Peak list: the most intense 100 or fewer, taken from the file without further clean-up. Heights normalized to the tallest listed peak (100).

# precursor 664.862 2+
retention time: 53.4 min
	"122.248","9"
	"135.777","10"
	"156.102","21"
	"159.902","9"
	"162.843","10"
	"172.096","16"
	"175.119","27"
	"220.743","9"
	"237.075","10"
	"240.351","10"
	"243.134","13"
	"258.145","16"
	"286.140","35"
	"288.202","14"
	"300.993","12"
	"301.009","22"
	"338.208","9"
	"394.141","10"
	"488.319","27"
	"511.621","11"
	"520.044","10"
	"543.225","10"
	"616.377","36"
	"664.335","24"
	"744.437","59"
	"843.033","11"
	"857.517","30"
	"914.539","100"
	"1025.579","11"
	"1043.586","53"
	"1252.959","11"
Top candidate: DGLEGLQQK[Lactyl]LR
P(correct): 90%
PTMs: lactylation on K9
Elemental formula: C56H97N17O20
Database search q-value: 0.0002
Measured neutral mass: 1327.709 Da
Stretches of unproven order: D1-L3
Marked peaks: {"175.119": "y1", "243.134": "int. LE", "258.145": "a3", "286.140": "b3", "288.202": "y2", "488.319": "y3", "616.377": "y4", "744.437": "y5", "857.517": "y6", "914.539": "y7", "1025.579": "y8-H2O", "1043.586": "y8"}

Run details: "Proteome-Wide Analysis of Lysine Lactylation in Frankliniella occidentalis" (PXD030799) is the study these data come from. Organism(s): Frankliniella sp. BIOUG14947-G11. Sample conditions: material: whole insect; extract: anti-lactyllysine immunoaffinity enrichment. Peptides were generated by digestion with trypsin. Acquisition: HCD on Q Exactive HF.